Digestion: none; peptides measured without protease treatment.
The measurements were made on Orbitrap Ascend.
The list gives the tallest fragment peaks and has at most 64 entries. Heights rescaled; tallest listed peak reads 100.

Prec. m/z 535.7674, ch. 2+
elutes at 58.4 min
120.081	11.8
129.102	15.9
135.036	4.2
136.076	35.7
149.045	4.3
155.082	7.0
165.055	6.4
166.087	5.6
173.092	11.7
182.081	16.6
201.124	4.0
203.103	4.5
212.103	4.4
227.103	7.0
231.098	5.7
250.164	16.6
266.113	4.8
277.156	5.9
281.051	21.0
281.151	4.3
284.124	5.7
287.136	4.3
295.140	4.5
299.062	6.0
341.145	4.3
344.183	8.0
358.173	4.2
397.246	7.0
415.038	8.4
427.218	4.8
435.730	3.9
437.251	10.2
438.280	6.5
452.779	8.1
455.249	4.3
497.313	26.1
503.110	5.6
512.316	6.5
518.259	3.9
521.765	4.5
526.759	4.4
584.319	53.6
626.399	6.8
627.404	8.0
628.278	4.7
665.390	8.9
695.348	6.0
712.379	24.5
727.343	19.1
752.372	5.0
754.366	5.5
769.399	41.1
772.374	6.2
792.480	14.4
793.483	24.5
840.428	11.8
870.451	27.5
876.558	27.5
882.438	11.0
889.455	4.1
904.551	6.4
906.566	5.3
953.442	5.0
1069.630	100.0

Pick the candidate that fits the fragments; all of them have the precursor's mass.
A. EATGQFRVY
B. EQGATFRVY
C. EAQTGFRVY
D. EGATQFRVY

A, EATGQFRVY. Matched b and y ions by option: 9 for A, 5 for B, 7 for C and 6 for D.

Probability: 99%
Assignments:
* 584.319 = y4
* 769.399 = y6
* 136.076 = imm Y
* 870.451 = y7
* 712.379 = y5
* 182.081 = y1
* 120.081 = imm F
* 173.092 = a2
* 437.251 = y3
* 772.374 = b7-H2O
* 695.348 = y5-NH3
* 284.124 = b3-H2O
* 752.372 = y6-NH3
* 427.218 = y7-NH3^2+
* 526.759 = prec-H2O^2+
* 287.136 = int. TGQ
* 341.145 = b4-H2O
* 281.151 = y2
* 358.173 = int. ATGQ
* 889.455 = b8
* 435.730 = y7^2+